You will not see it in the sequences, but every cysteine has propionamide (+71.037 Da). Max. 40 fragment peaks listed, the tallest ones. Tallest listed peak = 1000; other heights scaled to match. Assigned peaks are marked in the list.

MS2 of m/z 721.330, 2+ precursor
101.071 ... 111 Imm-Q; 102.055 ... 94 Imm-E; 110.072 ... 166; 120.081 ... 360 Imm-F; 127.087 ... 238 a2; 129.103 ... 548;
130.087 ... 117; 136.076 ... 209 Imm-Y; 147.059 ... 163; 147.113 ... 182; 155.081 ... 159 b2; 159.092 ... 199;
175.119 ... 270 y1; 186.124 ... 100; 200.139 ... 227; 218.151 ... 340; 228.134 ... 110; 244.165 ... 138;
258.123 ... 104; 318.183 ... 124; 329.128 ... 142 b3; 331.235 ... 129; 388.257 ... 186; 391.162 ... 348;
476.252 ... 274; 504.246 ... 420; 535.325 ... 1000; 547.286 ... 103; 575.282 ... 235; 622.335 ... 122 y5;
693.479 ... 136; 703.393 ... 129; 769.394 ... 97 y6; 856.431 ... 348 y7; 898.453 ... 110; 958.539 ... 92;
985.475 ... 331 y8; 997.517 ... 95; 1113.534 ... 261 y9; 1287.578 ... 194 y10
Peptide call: GPCQESFYNLGR - 0.99
Modifications: only the fixed ones
Chemical formula: C62H92N18O20S
Matched intensity: 34%
Cleavages seen: 7 of 11
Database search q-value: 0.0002

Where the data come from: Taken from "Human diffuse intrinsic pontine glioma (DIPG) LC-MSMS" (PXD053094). Taxonomy: Homo sapiens. The study examines how H3.3K27M oncohistones drive CREB5/ID1 expression to sustain stem-like states in diffuse intrinsic pontine glioma cells, and how CREB5 cooperates with BRG1. Flag-tag immunoprecipitation coupled with mass spectrometry was used to identify interaction partners of a Flag-tagged bait, compared with an empty-vector control. Sample conditions: material: anti-Flag immunoprecipitate from whole-cell lysate; extract: Flag affinity pull-down, SDS-PAGE gel bands. Peptides were produced with trypsin as the protease. Instrument: Q Exactive HF (fragmentation by HCD).